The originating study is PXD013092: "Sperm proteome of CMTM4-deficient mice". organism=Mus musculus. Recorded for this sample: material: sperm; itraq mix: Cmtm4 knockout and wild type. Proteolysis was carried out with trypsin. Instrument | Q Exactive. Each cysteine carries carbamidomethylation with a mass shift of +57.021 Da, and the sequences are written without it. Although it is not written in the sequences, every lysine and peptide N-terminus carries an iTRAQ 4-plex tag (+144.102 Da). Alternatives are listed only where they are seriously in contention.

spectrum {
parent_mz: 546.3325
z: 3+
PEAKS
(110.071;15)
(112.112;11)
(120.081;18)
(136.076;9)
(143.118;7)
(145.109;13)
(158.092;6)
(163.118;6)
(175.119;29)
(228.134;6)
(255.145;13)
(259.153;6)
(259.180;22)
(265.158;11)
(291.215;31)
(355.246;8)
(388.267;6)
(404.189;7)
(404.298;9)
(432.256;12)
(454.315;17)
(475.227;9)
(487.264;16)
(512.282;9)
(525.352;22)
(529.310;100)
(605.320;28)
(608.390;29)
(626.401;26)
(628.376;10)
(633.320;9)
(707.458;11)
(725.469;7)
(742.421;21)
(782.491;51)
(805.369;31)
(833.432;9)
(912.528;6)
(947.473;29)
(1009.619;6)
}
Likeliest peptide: PLVATVGLNVPASVR
Conf.: very strong
Molecular formula: C71[13C]3H129N20[15N]O20
Precursor mass error: -2.3 ppm
Cleavages seen: 11 of 14
Protein match: Cytochrome b-c1 complex subunit Rieske, mitochondrial (Uqcrfs1, Q9CR68)
Position in protein: 63-77
Precursor neutral mass: 1635.976 Da
Residues the ladder does not order: P1-L2, A12-V14
Peak identities: 145.109: tag ion, 158.092: y1-NH3, 175.119: y1, 228.134: internal LN, 265.158: y5^2, 355.246: b2, 432.256: y4, 454.315: b3, 512.282: y5-NH3, 525.352: b4, 529.310: y5, 608.390: b5-H2O, 626.401: b5, 628.376: y6, 707.458: b6-H2O, 725.469: b6, 742.421: y7, 782.491: b7, 912.528: y9, 1009.619: b9